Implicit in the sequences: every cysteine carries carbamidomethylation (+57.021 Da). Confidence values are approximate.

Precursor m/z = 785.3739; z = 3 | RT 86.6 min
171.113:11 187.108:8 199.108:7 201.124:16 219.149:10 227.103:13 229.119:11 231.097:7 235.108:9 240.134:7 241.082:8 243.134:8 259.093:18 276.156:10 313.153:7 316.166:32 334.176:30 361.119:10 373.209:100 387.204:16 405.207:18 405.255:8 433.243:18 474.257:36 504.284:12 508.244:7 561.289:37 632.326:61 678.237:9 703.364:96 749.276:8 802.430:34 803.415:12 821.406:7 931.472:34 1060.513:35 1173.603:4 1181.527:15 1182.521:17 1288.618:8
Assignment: VSFVASTEGGMDIEEVAASTPEK - 0.99
Modified residues: none
Theoretical neutral mass: 2353.0995 Da
Precursor mass error: +0.1 ppm
Bond coverage: 16 of 22
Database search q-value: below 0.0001
Protein: Succinate--CoA ligase [ADP-forming] subunit beta (sucC, A1AZH7)
Location: 131-153
Species: Paracoccus denitrificans
Residues the ladder does not order: V1-S2, S6-E8, G9-M11, E22-K23
Assigned peaks: 373.209: y3; 703.364: y7; 632.326: y6; 561.289: y5; 474.257: y4; 1060.513: y10; 931.472: y9; 802.430: y8; 316.166: b3-H2O; 334.176: b3; 259.093: EE internal; 433.243: b4; 1182.521: b12 iso1; 1181.527: b12; 227.103: PE internal; 504.284: b5; 229.119: y4-NH3²⁺; 171.113: VA internal; 361.119: GGMD internal; 276.156: y2; 235.108: SF internal; 1288.618: y12; 243.134: IE internal; 187.108: b2; 241.082: EE-H2O internal; 199.108: TP internal; 231.097: TE internal; 821.406: b8; 1173.603: y11

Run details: In terms of species, the sample is from Paracoccus denitrificans PD1222. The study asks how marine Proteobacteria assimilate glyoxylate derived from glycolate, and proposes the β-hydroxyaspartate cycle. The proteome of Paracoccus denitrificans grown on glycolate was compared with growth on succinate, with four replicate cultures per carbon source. The sample: strain: PD1222; material: cells; time: mid-exponential phase; extract: SDS lysate, tryptic peptides (SP3). Enzyme used for proteolysis: trypsin. The measurements were made on Q Exactive.